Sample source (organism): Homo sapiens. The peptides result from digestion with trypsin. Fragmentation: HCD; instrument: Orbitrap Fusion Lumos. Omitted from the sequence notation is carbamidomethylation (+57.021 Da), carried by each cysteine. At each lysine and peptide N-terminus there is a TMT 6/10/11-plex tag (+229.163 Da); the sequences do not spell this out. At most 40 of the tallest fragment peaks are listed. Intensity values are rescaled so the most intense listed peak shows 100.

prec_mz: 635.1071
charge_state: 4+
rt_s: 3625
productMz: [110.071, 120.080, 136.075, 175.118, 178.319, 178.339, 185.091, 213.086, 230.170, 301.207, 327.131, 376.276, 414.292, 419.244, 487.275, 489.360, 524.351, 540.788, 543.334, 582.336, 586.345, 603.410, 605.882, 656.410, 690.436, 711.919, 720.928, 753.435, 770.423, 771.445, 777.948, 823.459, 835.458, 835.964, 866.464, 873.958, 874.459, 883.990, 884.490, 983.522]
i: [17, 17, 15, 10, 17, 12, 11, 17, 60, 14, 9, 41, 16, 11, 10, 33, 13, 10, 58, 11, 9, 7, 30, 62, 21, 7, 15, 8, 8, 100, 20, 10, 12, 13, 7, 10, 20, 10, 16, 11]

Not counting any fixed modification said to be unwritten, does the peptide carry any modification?
No reportable modification.

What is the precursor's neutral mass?
The m/z less the proton mass (1.00728), all multiplied by 4, is 2536.399 Da.

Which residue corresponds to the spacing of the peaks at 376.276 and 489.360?
Gap 113.084: leucine or isoleucine (L/I), residue mass 113.084.

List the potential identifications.
ALELDPDNETYKSNLK - 99%

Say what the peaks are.
imm. Y 136.08, int DP-CO 185.09, int DP 213.09, intact tag 230.17, b1 301.21, int PDN 327.13, y1 376.28, b2 414.29, y2 489.36, y5²⁺ 524.35, b3 543.33, y6²⁺ 605.88, y4 690.44, y8-H2O²⁺ 711.92, y8²⁺ 720.93, b5-H2O 753.44, b5 771.45, y9²⁺ 777.95, y10²⁺ 835.46, y10²⁺+i 835.96, y11²⁺ 883.99, y11²⁺+i 884.49, b7 983.52

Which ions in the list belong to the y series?
y1, y2, y4, y5, y6, y8, y9, y10 and y11.

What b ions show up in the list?
b1, b2, b3, b5 and b7.

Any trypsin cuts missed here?
1, on the C-terminal side of K12.